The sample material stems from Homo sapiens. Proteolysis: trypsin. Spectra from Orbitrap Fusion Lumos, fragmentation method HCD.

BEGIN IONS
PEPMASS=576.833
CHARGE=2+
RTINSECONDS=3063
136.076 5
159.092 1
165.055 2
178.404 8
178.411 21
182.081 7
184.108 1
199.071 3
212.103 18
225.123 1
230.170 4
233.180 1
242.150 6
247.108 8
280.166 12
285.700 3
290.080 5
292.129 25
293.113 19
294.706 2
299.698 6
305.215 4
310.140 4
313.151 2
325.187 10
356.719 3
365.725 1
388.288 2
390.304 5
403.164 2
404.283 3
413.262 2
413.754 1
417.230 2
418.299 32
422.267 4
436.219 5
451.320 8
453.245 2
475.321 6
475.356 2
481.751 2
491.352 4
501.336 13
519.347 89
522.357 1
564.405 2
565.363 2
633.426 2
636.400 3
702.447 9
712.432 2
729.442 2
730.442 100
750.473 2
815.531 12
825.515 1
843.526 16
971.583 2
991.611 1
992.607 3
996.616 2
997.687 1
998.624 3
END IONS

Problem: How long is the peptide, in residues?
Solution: It contains 7 residues.

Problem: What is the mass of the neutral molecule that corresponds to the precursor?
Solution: 1151.651 Da, the result of (m/z minus 1.00728) times 2.

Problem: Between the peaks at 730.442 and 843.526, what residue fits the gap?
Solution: The peaks are 113.084 apart, matching leucine or isoleucine (L/I) with residue mass 113.084.

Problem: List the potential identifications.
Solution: [TMTpro]-LTPNLQY (confidence 0.98)

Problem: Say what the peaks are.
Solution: [(182.081, "y(1)"), (310.140, "y(2)"), (418.299, "b(1)"), (519.347, "b(2)"), (730.442, "b(4)"), (843.526, "b(5)"), (971.583, "b(6)"), (292.129, "y(2)-H2O"), (293.113, "y(2)-NH3"), (501.336, "b(2)-H2O"), (712.432, "b(4)-H2O"), (825.515, "b(5)-H2O"), (390.304, "a(1)"), (491.352, "a(2)"), (702.447, "a(4)"), (815.531, "a(5)"), (184.108, "int PN-CO"), (212.103, "int PN"), (242.150, "int LQ"), (313.151, "int TPN"), (325.187, "int PNL"), (453.245, "int PNLQ"), (136.076, "immonium Y"), (305.215, "tag ion")]

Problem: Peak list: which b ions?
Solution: b1, b2, b4, b5 and b6.

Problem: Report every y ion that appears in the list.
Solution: y1 and y2.